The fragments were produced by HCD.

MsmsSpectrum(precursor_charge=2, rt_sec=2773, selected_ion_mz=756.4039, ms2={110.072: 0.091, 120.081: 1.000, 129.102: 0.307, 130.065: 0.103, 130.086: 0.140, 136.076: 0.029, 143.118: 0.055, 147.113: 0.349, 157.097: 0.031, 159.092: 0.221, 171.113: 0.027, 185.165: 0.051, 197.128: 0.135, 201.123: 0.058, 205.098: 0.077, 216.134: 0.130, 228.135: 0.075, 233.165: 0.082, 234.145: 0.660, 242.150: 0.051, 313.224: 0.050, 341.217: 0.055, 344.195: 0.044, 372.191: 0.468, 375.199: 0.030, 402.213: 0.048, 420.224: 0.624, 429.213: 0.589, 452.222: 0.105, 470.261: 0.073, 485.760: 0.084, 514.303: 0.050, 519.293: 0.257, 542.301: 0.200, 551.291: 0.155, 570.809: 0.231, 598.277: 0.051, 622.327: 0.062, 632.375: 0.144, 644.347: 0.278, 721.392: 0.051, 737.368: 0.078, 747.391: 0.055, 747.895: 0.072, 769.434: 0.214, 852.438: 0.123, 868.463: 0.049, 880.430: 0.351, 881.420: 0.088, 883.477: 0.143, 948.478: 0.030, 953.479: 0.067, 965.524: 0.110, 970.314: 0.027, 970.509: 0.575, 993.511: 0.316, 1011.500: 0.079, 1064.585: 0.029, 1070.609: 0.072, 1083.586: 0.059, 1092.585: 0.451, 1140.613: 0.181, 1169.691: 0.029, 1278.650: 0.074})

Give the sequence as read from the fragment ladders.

The precursor, m/z 756.4039 with charge state 2+, has neutral mass 1510.793 Da.

The y-ion series, read from the C-terminus, with a start of 19.018 (water plus a proton):
y1 147.113: +128.095 = K
y2 234.145: +87.032 = S
y3 420.224: +186.079 = W
y4 519.293: +99.069 = V
y5 632.375: +113.082 = L/I
y6 769.434: +137.059 = H
y7 883.477: +114.043 = N
y8 970.509: +87.032 = S
y9 1083.586: +113.077 = L/I
y10 1140.613: +57.027 = G
Remainder from the last y ion to MH+: 371.19 = residues left unassigned

We read the b series from the N-terminus, starting from a proton (1.007):
b(n) 372.191: +371.184 = residues left unassigned
b(n) 429.213: +57.022 = G
b(n) 542.301: +113.088 = L/I
b(n) 880.430: +338.129 = residues left unassigned
b(n) 993.511: +113.081 = L/I
b(n) 1092.585: +99.074 = V
b(n) 1278.650: +186.065 = W
Remainder from the last b ion to MH+ minus water: 215.14 = a gap that fits K + S (order open)

The steps fix [371.184]GLSNHLVWSK, where a mass stands for residues that they leave open. I and L are not distinguished.

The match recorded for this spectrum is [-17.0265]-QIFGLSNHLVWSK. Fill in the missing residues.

[-17.0265]-QIF accounts for the 371.184 gap (calc. 371.185).
Calculated mass 1510.793 Da; observed 1510.793 Da.

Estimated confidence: firm
Ion assignments:
  147.11 y1
  234.15 y2
  420.22 y3
  519.29 y4
  632.38 y5
  769.43 y6
  883.48 y7
  970.51 y8
  485.76 y8^2
  1083.59 y9
  1140.61 y10
  570.81 y10^2
  644.35 y11^2
  372.19 b3
  429.21 b4
  542.30 b5
  880.43 b8
  993.51 b9
  1092.59 b10
  1278.65 b11
  129.10 y1-H2O
  130.09 y1-NH3
  216.13 y2-H2O
  402.21 y3-H2O
  953.48 y8-NH3
  197.13 a2
  344.20 a3
  514.30 a5
  852.44 a8
  965.52 a9
  1064.59 a10
  747.39 p-H2O^2
  747.90 p-NH3^2
  143.12 int. GL-CO
  171.11 int. GL
  201.12 int. LS
  205.10 int. FG
  452.22 int. LSNH
  110.07 imm(H)
  120.08 imm(F)
  159.09 imm(W)